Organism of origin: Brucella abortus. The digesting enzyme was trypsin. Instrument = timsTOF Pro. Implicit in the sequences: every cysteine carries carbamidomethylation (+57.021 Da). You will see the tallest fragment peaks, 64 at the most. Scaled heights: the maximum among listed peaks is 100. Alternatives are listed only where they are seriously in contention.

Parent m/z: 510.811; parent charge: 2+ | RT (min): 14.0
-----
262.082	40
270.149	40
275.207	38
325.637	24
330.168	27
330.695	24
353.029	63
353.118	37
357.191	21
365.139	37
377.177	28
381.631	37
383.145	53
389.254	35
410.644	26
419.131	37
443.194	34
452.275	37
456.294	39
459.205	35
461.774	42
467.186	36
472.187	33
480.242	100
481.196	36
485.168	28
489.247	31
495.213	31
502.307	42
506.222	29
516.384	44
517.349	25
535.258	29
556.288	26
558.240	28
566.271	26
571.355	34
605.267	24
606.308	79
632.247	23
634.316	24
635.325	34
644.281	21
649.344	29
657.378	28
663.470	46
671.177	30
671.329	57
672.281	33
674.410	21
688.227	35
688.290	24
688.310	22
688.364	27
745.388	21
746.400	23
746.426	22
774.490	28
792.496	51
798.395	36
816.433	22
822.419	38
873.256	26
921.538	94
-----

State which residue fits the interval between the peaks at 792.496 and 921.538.
Measured gap 129.042 versus residue mass 129.043: a match to glutamate (E).

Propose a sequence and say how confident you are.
{"VEEFKLKK": "highly likely, 95%"}

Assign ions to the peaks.
275.207	y2
330.168	a3
516.384	y4
746.400	b6
774.490	y6-18
792.496	y6
921.538	y7

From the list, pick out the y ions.
y2, y4, y6 and y7.

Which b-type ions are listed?
b6.

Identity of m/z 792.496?
m/z 792.496 represents y6, namely the last 6 residues (EFKLKK), charge 1+.

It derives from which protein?
Isocitrate dehydrogenase [NADP] (BruAb1_1204, Q57CU2), residues 83 to 90.